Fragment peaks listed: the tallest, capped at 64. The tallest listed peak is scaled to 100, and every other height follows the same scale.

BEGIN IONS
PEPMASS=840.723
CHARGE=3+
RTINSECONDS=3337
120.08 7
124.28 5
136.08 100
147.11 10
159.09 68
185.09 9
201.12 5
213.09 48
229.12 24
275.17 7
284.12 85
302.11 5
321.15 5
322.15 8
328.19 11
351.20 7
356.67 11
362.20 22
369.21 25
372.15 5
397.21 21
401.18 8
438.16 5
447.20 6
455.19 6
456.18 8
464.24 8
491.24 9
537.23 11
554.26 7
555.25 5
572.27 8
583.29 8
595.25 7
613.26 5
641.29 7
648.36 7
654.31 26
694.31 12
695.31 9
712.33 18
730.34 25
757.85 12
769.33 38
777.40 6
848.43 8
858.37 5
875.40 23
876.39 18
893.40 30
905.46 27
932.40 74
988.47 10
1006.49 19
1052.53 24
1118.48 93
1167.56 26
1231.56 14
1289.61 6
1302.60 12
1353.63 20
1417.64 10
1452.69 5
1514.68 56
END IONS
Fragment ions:
147.11 y1 +K
275.17 y3 +GA
362.20 y4 +S
491.24 y5 +E
654.31 y6 +Y
769.33 y7 +D
932.40 y8 +Y
1118.48 y9 +W
1231.56 y10 +I
1302.60 y11 +A
1417.64 y12 +D
1514.68 y13 +P
757.85 y13^2+
372.15 b4
572.27 b6 +TV
730.34 b8 +SA
893.40 b9 +Y
1006.49 b10 +I
1289.61 b13 +PDA
201.12 y2-NH3
455.19 b5-H2O
456.18 b5-NH3
554.26 b6-H2O
555.25 b6-NH3
641.29 b7-H2O
712.33 b8-H2O
875.40 b9-H2O
876.39 b9-NH3
988.47 b10-H2O
185.09 PD-CO internal
213.09 PD internal
284.12 PDA internal
397.21 IPDA internal
583.29 PDAIW internal
136.08 imm Y
159.09 imm W
Ranking:
1. QGADTVSAYIPDAIWYDYESGAK (prob. 99%)
Modifications: none
Matched intensity: 75%
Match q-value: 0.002
Source protein: Sucrase-isomaltase, intestinal (SI, P14410)
Precursor neutral mass: 2519.147 Da

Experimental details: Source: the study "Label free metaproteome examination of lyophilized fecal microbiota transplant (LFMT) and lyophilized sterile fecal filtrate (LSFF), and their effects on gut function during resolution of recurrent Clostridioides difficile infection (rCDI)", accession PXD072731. This one is from Homo sapiens. Proteolysis was carried out with trypsin. MS/MS on Orbitrap Exploris 480, fragmentation by HCD.